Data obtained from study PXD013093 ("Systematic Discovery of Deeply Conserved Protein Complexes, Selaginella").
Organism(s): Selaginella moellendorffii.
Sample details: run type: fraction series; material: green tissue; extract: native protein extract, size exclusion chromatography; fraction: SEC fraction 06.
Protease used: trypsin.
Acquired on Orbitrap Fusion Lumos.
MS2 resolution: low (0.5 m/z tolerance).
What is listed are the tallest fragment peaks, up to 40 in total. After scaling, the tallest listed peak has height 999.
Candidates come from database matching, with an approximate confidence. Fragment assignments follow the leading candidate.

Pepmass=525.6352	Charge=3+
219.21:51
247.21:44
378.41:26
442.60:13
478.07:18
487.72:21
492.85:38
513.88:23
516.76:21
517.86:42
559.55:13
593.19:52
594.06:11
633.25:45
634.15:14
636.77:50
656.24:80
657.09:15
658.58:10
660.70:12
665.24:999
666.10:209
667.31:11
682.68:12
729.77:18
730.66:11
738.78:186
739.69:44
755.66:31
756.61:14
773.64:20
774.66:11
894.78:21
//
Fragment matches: 755.66 = y_7, 378.41 = y_7^2, 636.77 = y_12^2, 665.24 = y_13^2 +G, 738.78 = y_14^2 +F, 492.85 = y_14^3, 247.21 = b_2 +VF, 487.72 = b_10^2, 219.21 = a_2, 656.24 = y_13-H2O^2 or y_13-NH3^2, 756.61 = y_7 iso1
Best candidate: VFGSETAKPGSIIIR
P(correct): 0.99
Modified residues: none
Precursor error: +0.6 ppm
Share of listed intensity explained: 70%
Backbone bonds with an ion: 5 of 14
Measured neutral mass: 1573.884 Da
Order not fixed by the main ion series: S4-K8, P9-G10, S11-R15